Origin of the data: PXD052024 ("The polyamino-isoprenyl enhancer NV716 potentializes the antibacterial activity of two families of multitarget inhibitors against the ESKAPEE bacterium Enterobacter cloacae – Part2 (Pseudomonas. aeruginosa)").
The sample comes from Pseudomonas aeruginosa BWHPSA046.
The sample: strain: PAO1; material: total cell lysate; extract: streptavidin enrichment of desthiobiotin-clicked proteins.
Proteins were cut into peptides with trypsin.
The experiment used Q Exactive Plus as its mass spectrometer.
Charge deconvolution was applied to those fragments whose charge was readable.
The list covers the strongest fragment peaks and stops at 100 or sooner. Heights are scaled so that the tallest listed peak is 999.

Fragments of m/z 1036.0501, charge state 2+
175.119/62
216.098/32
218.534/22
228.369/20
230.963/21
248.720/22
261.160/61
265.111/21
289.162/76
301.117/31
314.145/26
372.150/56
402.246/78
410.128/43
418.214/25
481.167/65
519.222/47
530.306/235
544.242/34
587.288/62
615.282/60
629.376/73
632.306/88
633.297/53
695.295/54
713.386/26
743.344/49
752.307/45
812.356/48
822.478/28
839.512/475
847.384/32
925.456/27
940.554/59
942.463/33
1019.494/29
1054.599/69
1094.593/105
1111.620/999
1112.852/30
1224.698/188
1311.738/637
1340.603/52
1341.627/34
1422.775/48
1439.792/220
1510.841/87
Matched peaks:
175.119	y(1) +R
289.162	y(2) +N
402.246	y(3) +I
530.306	y(4) +Q
629.376	y(5) +V
839.512	y(7) +PL
940.554	y(8) +T
1054.599	y(9) +N
1111.620	y(10) +G
1224.698	y(11) +I
1311.738	y(12) +S
1439.792	y(13) +Q
1510.841	y(14) +A
261.160	b(2) +IF
632.306	b(6)
847.384	b(8) +QS
822.478	y(7)-NH3
1094.593	y(10)-NH3
1422.775	y(13)-NH3
544.242	b(5)-NH3
615.282	b(6)-NH3
743.344	b(7)-NH3
942.463	b(9)-H2O
216.098	int. QS
314.145	int. NAQ
372.150	int. ADNA
Candidate peptides:
1. IFADNAQSIGNTPLVQINR | firm
Formula: C90H147N27O29 | Calculated mass: 2070.0858 Da | Matched intensity: 83% | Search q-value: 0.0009 | Measured neutral mass: 2070.086 Da